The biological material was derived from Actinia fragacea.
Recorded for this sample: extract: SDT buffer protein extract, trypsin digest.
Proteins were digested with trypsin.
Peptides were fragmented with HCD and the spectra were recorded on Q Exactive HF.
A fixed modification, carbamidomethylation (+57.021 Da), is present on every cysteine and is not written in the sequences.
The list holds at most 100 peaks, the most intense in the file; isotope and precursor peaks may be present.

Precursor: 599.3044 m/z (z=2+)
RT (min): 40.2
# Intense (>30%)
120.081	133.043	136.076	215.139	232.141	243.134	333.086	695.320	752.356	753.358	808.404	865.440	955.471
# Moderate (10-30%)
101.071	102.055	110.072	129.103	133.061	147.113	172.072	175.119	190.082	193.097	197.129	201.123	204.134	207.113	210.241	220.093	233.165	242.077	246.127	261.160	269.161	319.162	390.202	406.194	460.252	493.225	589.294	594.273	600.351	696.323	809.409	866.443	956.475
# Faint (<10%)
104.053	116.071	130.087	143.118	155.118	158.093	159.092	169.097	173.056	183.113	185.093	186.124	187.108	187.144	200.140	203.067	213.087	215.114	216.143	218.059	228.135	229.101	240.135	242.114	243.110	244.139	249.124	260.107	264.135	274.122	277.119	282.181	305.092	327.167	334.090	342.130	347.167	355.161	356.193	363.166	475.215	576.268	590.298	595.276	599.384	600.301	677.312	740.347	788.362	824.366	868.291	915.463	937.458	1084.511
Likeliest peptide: LEFLTTSSDGK (high, 99%)
Modifications: none | Chemical formula: C52H84N12O20 | Theoretical neutral mass: 1196.5925 Da | Intensity explained: 44% | Backbone bonds with an ion: 10 of 10 | Measured neutral mass: 1196.594 Da | Residues whose order the peaks leave open: none
Marked peaks: y1 = 147.113; y2 = 204.134; y3 = 319.162; y4 = 406.194; y5 = 493.225; y6 = 594.273; y7 = 695.320; y8 = 808.404; y9 = 955.471; y10 = 1084.511; b2 = 243.134; b3 = 390.202; y1-H2O = 129.103; y1-NH3 = 130.087; y2-H2O = 186.124; y2-NH3 = 187.108; y5-H2O = 475.215; y6-H2O = 576.268; y7-H2O = 677.312; y9-H2O = 937.458; a2 = 215.139; immonium E = 102.055; immonium F = 120.081; a2 iso1 = 216.143; b2 iso1 = 244.139; y6 iso1 = 595.276; y7 iso1 = 696.323; y8 iso1 = 809.409; y9 iso1 = 956.475